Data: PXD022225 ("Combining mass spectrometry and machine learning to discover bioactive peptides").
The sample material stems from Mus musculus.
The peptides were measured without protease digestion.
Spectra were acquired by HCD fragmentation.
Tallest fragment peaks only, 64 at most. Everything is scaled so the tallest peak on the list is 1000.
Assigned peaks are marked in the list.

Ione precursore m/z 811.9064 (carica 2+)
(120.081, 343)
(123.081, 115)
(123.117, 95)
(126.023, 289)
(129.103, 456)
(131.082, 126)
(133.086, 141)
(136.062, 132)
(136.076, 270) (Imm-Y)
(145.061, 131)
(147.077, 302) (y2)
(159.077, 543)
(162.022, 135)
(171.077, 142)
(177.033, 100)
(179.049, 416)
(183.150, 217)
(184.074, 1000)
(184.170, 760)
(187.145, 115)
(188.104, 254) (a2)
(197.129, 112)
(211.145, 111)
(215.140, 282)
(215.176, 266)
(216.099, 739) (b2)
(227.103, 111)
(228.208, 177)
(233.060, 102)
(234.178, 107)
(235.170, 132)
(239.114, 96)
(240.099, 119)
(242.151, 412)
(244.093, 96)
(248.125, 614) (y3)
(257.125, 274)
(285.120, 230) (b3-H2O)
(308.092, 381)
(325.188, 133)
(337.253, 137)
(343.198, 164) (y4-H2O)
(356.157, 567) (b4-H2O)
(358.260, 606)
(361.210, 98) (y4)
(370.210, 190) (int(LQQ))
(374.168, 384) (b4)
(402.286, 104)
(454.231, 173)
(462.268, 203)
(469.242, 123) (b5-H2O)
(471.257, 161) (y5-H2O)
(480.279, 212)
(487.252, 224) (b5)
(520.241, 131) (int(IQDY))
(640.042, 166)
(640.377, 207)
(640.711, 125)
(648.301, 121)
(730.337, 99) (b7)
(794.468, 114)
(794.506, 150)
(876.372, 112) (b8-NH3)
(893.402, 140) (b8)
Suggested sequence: NTSAIQDYLQQLTGA - 0.99
Precursor error: +2.1 ppm; Explained intensity: 31%; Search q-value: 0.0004; Observed mass: 1621.798 Da; Residues whose order the peaks leave open: N1-T2, S3-A4, Q6-D7, L9-Q11, G14-A15